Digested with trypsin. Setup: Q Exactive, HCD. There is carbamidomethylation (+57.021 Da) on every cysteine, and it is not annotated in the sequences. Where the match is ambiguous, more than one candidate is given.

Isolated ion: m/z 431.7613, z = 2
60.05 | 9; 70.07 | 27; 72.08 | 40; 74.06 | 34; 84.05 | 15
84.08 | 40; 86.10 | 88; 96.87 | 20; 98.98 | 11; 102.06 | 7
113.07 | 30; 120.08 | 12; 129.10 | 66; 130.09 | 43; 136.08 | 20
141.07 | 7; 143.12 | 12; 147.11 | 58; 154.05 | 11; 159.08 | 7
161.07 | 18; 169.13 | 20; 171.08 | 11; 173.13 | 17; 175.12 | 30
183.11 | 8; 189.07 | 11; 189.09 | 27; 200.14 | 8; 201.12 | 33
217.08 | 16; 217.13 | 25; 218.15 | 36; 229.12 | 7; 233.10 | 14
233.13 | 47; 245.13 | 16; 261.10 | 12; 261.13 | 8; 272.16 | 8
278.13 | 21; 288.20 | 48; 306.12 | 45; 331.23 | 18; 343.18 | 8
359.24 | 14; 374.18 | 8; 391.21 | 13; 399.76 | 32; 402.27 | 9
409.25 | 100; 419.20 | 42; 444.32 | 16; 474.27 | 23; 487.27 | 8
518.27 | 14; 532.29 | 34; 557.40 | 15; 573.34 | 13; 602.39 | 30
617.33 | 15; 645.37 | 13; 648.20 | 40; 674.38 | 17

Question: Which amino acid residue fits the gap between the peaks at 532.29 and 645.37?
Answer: Spacing 113.08 -> leucine or isoleucine (L/I), residue mass 113.08.

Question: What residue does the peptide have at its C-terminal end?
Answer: Lysine [K].

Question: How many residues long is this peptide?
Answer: Its length is 8 residues.

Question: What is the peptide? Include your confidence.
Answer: M(ox)ITVALAK, probable, 90%

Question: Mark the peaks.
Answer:
- 147.11: y1 +K
- 218.15: y2 +A
- 331.23: y3 +L
- 402.27: y4 +A
- 602.39: y6 +TV
- 261.13: b2 +M(ox)I
- 532.29: b5 +TVA
- 645.37: b6 +L
- 129.10: y1-H2O
- 130.09: y1-NH3
- 200.14: y2-H2O
- 201.12: y2-NH3
- 233.13: a2
- 399.76: precursor-CH4SO++
- 272.16: TVA internal
- 72.08: V immonium
- 74.06: T immonium
- 84.08: K-NH3 immonium
- 86.10: L/I immonium

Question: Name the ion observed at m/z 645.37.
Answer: The ion b6 accounts for m/z 645.37: the first 6 residues (MITVAL), charge 1+.

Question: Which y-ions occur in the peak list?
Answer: y1, y2, y3, y4 and y6.

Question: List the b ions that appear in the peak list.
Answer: b2, b5 and b6.

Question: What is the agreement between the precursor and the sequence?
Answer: The mass error is +10.0 ppm, as the calculated m/z is 431.7570.